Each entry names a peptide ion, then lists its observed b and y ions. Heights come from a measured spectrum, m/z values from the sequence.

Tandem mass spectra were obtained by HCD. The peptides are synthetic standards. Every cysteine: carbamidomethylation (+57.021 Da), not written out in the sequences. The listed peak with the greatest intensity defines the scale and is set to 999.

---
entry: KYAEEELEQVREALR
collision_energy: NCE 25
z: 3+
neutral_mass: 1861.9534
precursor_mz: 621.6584
mz_values: [175.119,292.166,359.240,363.203,436.259,492.245,500.780,557.322,610.296,686.365,750.330,750.886,786.405,844.928,867.936]
intensity_values: [48,140,23,25,76,34,23,99,33,166,16,169,762,36,999]
annotation: ["y1","b2","y3","b3","y7(2+)","b4","y8(2+)","y9(2+)","b10(2+)","y11(2+)","b6","y12(2+)","y13(2+)","b14(2+)","y14(2+)"]

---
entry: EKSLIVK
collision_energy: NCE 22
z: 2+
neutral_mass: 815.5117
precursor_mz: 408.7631
mz_values: [147.113,246.181,258.145,344.242,345.177,359.265,472.349,559.381,571.345,670.413,687.476]
intensity_values: [452,340,33,242,19,204,97,999,43,87,44]
annotation: ["y1","y2","b2","y6(2+)","b3","y3","y4","y5","b5","b6","y6"]

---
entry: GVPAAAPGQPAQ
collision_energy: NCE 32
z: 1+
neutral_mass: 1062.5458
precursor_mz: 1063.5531
mz_values: [147.076,218.114,315.166,325.187,396.224,443.225,467.261,597.299,621.336,668.336,749.394,907.463]
intensity_values: [87,59,717,26,108,59,242,999,28,172,204,131]
annotation: ["y1","y2","y3","b4","b5","y4","b6","y6","b8","y7","b9","y10"]

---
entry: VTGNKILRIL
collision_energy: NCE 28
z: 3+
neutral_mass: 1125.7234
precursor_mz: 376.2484
mz_values: [132.102,201.123,245.186,250.645,314.231,372.188,378.279,401.287,435.300,441.780,463.811,500.283,514.335,613.367,627.455,755.550,869.593,926.615]
intensity_values: [31,80,32,3,5,11,114,191,137,7,274,10,999,3,722,179,46,17]
annotation: ["y1","b2","y2","b5(2+)","y5(2+)","b4","y6(2+)","y3","y7(2+)","b8(2+)","y8(2+)","b5","y9(2+)","b6","y5","y6","y7","y8"]

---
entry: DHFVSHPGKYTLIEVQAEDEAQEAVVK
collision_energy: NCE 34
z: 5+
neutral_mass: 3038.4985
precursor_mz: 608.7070
mz_values: [147.113,173.128,246.181,253.093,337.198,345.250,362.164,372.716,400.162,416.287,499.230,503.249,542.275,545.329,575.298,586.262,617.984,635.304,641.664,673.388,691.846,723.321,744.425,748.388,812.910,862.444,873.468,926.473,988.495]
intensity_values: [861,143,624,999,99,208,87,80,456,378,354,67,419,688,437,112,288,153,114,747,296,298,737,265,518,268,172,140,238]
annotation: ["y1","y3(2+)","y2","b2","y6(2+)","y3","b6(2+)","y7(2+)","b3","y4","b4","b9(2+)","b14(3+)","y5","b15(3+)","b5","b16(3+)","b11(2+)","b17(3+)","y6","b12(2+)","b6","y7","b13(2+)","b14(2+)","b15(2+)","y8","b16(2+)","y9"]

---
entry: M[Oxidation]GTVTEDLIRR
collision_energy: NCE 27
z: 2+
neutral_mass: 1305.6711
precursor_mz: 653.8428
mz_values: [175.119,205.064,306.112,336.711,405.180,551.814,557.388,580.325,672.415,750.297,863.382,902.505,1132.567]
intensity_values: [951,228,253,110,104,116,999,155,307,390,105,137,352]
annotation: ["y1","b2","b3","y5(2+)","b4","y9(2+)","y4","y10(2+)","y5","b7","b8","y7","b10"]